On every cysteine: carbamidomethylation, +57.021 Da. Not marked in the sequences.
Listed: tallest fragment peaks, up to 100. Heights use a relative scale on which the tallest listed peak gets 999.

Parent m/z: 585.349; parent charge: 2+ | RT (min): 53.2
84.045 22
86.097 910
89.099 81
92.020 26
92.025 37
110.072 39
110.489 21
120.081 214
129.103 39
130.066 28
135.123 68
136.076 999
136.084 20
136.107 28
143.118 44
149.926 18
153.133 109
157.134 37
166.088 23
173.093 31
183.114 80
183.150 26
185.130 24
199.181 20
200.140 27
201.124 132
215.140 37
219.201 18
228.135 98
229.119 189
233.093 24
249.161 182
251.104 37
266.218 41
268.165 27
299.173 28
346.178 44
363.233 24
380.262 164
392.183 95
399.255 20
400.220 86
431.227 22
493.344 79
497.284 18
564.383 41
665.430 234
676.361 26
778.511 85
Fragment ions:
153.133: y1 +K(+6.02)
266.218: y2 +I
380.262: y3 +N
493.344: y4 +L
564.383: y5 +A
665.430: y6 +T
778.511: y7 +I
229.119: b2 +LD
392.183: b3 +Y
135.123: y1-H2O
136.107: y1-NH3
363.233: y3-NH3
201.124: a2
157.134: internal-AL-CO
173.093: internal-TA
185.130: internal-AL
200.140: internal-LN-CO
215.140: internal-IT
228.135: internal-LN
299.173: internal-ALN
400.220: internal-TALN
86.097: imm L/I
136.076: imm Y
Leading candidate: LDYITALNIK(+6.02) (99%)
Modified residues: a heavy SILAC label on K10
Molecular formula: C48[13C]6H90N12O16
Bonds covered: 8 of 9
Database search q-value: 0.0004
Protein match: Amino acid transporter heavy chain SLC3A1 (Slc3a1, Q91WV7)
Taxon: Mus musculus
Measured neutral mass: 1168.683 Da
Residues whose order the peaks leave open: L1-D2

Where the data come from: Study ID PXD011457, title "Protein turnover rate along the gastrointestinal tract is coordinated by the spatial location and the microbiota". The sample was obtained from Mus musculus. Protein digestion was performed with trypsin. Frag. method: HCD.